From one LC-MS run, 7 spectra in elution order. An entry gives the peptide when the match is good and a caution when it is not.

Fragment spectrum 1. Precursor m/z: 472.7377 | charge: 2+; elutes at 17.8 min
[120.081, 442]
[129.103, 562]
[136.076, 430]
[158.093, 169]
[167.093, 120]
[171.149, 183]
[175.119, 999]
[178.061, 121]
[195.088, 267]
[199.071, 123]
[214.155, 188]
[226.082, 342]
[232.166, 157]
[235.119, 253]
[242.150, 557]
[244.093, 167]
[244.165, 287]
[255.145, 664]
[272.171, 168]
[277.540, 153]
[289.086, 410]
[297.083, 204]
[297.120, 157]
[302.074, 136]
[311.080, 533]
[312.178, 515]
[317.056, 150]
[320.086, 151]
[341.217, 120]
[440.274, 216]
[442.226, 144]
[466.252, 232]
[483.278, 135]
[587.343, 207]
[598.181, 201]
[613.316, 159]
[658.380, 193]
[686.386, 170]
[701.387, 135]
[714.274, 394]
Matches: {"ENAFK(+43.01)HR": 0.85}
Bond coverage: 4 of 6 | Source protein: Eukaryotic translation initiation factor 3 subunit B (PTSG_00926, F2TXW4)
Peak annotations:
175.119	y1 +R
312.178	y2 +H
483.278	y3 +K(+43.01)
701.387	y5 +AF
244.093	b2 +EN
158.093	y1-NH3
466.252	y3-NH3
613.316	y4-NH3
226.082	b2-H2O
297.120	b3-H2O
120.081	imm(F)

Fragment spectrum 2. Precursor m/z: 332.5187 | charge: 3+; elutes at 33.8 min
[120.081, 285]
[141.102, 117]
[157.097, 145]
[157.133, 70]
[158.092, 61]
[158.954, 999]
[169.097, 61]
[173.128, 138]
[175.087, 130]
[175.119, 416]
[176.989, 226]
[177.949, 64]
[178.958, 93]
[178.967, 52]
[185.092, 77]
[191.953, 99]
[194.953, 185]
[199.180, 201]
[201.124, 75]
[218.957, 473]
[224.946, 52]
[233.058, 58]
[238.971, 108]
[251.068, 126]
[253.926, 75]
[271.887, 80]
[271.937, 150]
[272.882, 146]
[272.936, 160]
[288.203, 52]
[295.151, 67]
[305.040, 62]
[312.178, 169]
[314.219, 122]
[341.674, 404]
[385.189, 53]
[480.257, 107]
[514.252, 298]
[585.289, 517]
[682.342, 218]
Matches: {"ILSPAW(+15.99)HR": 0.75}
Peak annotations:
175.119	y1 +R
312.178	y2 +H
514.252	y3 +W(+15.99)
585.289	y4 +A
682.342	y5 +P
341.674	y5++
385.189	y6++ +S
158.092	y1-NH3
295.151	y2-NH3
199.180	a2

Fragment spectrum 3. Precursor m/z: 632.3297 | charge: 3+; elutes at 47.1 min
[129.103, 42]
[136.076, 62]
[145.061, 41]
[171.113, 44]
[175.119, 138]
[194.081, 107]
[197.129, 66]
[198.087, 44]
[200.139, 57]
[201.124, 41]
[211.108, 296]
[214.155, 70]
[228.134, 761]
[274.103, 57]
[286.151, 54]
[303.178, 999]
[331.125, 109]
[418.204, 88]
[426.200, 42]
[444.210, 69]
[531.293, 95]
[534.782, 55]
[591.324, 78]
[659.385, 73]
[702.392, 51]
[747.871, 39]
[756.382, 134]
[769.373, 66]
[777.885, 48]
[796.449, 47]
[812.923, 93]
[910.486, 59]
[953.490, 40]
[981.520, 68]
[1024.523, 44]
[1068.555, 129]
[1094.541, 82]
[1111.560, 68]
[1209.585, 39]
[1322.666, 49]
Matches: none found

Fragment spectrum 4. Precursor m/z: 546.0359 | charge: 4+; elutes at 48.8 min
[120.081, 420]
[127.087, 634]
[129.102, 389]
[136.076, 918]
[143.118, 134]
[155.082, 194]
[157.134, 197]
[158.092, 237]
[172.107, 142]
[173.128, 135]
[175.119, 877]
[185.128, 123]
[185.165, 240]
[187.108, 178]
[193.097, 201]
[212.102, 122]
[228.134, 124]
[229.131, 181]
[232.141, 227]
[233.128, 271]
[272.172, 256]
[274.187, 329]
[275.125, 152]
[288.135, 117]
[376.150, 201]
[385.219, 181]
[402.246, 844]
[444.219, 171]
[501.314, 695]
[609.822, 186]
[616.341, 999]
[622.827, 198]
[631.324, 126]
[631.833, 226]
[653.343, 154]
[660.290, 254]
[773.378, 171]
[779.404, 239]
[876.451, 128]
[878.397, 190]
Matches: {"GPGK(+43.01)YTIIHHGTPYDVQVR": 0.80}
Peak annotations:
175.119	y1 +R
274.187	y2 +V
402.246	y3 +Q
501.314	y4 +V
616.341	y5 +D
779.404	y6 +Y
876.451	y7 +P
155.082	b2 +GP
212.102	b3 +G
653.343	b12++
158.092	y1-NH3
385.219	y3-NH3
127.087	a2
228.134	internal-VQ
229.131	internal-GK(+43.01)
275.125	internal-HH
376.150	internal-PYD
136.076	imm(Y)

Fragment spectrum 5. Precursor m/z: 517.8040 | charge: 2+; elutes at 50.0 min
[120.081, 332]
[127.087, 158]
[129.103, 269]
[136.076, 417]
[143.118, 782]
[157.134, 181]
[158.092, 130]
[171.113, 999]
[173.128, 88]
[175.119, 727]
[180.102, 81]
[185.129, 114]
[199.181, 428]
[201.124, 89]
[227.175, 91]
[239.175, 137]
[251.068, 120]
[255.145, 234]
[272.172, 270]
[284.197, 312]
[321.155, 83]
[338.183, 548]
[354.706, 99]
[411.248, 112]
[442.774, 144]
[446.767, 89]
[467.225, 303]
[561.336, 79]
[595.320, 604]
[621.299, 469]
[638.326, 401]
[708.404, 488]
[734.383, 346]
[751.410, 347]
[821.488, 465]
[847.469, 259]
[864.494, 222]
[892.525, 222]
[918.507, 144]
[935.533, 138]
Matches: {"VALIK(+43.01)EYR": 0.85}
Bond coverage: 7 of 7 | Source protein: Coiled-coil domain-containing protein 22 homolog (PTSG_03231, F2U4L3)
Peak annotations:
175.119	y1 +R
338.183	y2 +Y
467.225	y3 +E
638.326	y4 +K(+43.01)
751.410	y5 +I
864.494	y6 +L
935.533	y7 +A
171.113	b2 +VA
284.197	b3 +L
158.092	y1-NH3
321.155	y2-NH3
621.299	y4-NH3
734.383	y5-NH3
847.469	y6-NH3
918.507	y7-NH3
143.118	a2
157.134	internal-AL-CO
185.129	internal-AL
199.181	internal-LI-CO
227.175	internal-LI
136.076	imm(Y)

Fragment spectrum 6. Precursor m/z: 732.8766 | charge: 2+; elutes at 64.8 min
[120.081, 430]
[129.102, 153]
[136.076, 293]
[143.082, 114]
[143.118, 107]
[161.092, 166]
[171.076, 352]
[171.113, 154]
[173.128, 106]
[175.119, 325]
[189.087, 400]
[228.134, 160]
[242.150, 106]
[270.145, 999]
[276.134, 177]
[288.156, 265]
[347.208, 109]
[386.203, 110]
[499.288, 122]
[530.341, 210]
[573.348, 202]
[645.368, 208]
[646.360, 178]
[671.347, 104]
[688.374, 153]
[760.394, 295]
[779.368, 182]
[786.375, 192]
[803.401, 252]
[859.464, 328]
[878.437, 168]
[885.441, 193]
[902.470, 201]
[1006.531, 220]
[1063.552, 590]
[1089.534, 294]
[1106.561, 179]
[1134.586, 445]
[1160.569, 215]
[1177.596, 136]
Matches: {"STVAGFVDDLK(+43.01)NR": 0.85}
Bond coverage: 8 of 12 | Source protein: HS24/P52 protein (PTSG_04156, F2U6R9)
Peak annotations:
175.119	y1 +R
573.348	y4 +LK(+43.01)N
688.374	y5 +D
803.401	y6 +D
902.470	y7 +V
1106.561	y9 +GF
1177.596	y10 +A
189.087	b2 +ST
288.156	b3 +V
671.347	y5-NH3
786.375	y6-NH3
885.441	y7-NH3
1089.534	y9-NH3
1160.569	y10-NH3
171.076	b2-H2O
270.145	b3-H2O
161.092	a2
143.118	internal-VA-CO
171.113	internal-VA
228.134	internal-VAG
276.134	internal-AGF
120.081	imm(F)

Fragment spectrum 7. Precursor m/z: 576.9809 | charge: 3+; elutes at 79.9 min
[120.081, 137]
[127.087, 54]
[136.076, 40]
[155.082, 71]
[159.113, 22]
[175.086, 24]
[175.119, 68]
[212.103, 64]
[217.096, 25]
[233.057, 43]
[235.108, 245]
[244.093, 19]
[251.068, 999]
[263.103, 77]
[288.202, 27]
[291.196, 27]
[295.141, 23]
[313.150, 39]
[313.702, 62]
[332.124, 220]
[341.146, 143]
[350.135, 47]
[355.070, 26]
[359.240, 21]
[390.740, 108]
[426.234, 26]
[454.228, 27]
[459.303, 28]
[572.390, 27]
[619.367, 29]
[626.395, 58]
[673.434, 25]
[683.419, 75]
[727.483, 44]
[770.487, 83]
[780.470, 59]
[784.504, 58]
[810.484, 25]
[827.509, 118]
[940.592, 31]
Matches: {"DFSVPGGELGPTLK(+43.01)LR": 0.90}
Bond coverage: 10 of 15 | Source protein: AMP dependent ligase (PTSG_05408, F2UAC6)
Peak annotations:
175.119	y1 +R
288.202	y2 +L
459.303	y3 +K(+43.01)
572.390	y4 +L
673.434	y5 +T
770.487	y6 +P
827.509	y7 +G
940.592	y8 +L
263.103	b2 +DF
350.135	b3 +S
810.484	y7-NH3
332.124	b3-H2O
235.108	a2
212.103	internal-PGG
244.093	internal-GGE
341.146	internal-PGGE
454.228	internal-PGGEL
120.081	imm(F)

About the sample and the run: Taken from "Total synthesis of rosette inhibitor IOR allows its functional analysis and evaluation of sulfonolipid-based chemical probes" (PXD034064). Enzyme used for proteolysis: trypsin.